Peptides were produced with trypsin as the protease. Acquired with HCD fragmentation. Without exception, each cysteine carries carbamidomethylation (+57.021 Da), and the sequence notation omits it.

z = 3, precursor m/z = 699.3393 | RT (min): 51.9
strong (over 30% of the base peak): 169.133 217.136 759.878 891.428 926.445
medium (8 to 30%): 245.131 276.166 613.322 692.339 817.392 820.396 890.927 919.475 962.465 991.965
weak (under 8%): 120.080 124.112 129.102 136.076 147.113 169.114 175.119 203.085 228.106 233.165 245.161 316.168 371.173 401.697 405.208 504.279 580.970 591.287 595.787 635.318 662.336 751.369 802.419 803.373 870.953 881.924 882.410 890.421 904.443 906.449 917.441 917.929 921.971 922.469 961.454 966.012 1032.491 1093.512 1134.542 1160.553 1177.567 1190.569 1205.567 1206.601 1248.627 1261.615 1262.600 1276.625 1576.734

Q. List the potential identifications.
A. LMAFDTRAPMAAQGMVETR
ID confidence: secure, 99%

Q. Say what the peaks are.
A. {"120.08": "imm(F)", "175.12": "y1", "203.09": "int(MA)", "217.14": "a2", "245.13": "b2", "276.17": "y2", "316.17": "b3", "371.17": "int(APMA)", "401.70": "y7-H2O(2+)", "405.21": "y3", "504.28": "y4", "595.79": "y11(2+)", "635.32": "y5", "692.34": "y6", "751.37": "y14-NH3(2+)", "759.88": "y14(2+)", "803.37": "y7-NH3", "817.39": "y15(2+)", "820.40": "y7", "881.92": "y16-H2O(2+)", "882.41": "y16-NH3(2+)", "890.93": "y16(2+)", "891.43": "y8", "906.45": "b8", "917.44": "y17-H2O(2+)", "917.93": "y17-NH3(2+)", "926.45": "y17(2+)", "961.45": "b18(2+)", "962.47": "y9", "991.97": "y18(2+)", "1093.51": "y10", "1134.54": "b10", "1190.57": "y11", "1205.57": "b11", "1248.63": "a12", "1261.62": "y12", "1276.63": "b12"}